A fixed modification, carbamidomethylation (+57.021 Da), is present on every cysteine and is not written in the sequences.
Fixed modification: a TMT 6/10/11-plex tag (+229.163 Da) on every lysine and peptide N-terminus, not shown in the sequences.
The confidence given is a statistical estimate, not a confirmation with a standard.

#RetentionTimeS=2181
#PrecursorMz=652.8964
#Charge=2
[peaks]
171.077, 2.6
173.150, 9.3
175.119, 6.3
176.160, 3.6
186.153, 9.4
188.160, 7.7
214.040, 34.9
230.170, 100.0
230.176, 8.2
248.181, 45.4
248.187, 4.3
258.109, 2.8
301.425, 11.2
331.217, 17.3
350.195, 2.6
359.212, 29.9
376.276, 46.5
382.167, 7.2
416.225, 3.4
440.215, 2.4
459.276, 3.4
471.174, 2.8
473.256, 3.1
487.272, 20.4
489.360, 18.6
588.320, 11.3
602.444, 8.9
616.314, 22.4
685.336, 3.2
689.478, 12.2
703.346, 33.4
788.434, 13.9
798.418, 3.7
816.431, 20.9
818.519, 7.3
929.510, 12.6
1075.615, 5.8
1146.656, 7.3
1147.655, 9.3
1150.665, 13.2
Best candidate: EQESLIK, highly likely; EQESILK, less likely
Molecular formula: C52[13C]8H103N11[15N]2O18; Explained intensity: 66%; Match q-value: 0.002; Precursor neutral mass: 1303.778 Da; Residues the ladder does not order: none
Ions assigned under the best match:
- 376.276: y1
- 489.360: y2
- 602.444: y3
- 689.478: y4
- 818.519: y5
- 359.212: b1
- 487.272: b2
- 616.314: b3
- 703.346: b4
- 816.431: b5
- 929.510: b6
- 685.336: b4-H2O
- 798.418: b5-H2O
- 331.217: a1
- 459.276: a2
- 588.320: a3
- 788.434: a5
- 258.109: QE internal
- 230.170: cleaved tag

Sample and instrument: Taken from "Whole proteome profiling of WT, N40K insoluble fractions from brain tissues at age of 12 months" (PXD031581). The sample analysed here came from Mus musculus. Recorded for this sample: run type: fraction series; material: hippocampus; time: 12 months of age; extract: RIPA-insoluble fraction (8 M urea, 2% SDS); tmt mix: wild type and N40K transgenic; fraction: 32. The digestion used trypsin. How were the spectra acquired? On Q Exactive HF, using HCD.